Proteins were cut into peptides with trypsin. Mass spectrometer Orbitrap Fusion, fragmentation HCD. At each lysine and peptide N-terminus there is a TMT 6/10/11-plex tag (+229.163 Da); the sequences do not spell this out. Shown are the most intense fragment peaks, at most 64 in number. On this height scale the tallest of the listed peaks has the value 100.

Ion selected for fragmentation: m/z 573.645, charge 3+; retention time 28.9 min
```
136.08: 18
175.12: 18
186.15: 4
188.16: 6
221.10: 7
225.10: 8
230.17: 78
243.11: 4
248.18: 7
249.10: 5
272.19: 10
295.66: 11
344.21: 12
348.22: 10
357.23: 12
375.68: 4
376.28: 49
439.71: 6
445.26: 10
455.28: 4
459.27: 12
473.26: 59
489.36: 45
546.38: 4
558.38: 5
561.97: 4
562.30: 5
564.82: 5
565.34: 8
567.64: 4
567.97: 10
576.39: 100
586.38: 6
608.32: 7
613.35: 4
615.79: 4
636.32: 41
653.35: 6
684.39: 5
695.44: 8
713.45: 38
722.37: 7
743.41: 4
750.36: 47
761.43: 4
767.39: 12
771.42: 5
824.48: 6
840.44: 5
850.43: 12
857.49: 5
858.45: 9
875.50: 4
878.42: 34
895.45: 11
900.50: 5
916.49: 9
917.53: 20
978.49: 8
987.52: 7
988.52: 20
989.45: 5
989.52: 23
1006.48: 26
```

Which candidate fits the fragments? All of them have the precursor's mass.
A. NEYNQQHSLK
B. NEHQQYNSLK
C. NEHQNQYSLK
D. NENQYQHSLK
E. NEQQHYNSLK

NEYNQQHSLK, listed as A. b and y ions matched in the spectrum: 12 for A, 6 for B, 6 for C, 10 for D and 6 for E.

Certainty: very strong, 99%
Fragment ions:
- 576.39: y3+
- 230.17: intact tag
- 473.26: b2+
- 376.28: y1+
- 750.36: b4+
- 489.36: y2+
- 636.32: b3+
- 713.45: y4+
- 878.42: b5+
- 1006.48: b6+
- 136.08: imm. Y
- 344.21: b1+
- 850.43: a5+
- 357.23: y4++
- 348.22: y4-H2O++
- 567.97: p-NH3+++
- 445.26: a2+
- 978.49: a6+
- 225.10: internal HS
- 695.44: y4-H2O+
- 722.37: a4+
- 608.32: a3+
- 824.48: y5-NH3+
- 558.38: y3-H2O+
- 989.45: b6-NH3+
- 567.64: p-H2O+++
- 615.79: b8++
- 243.11: internal NQ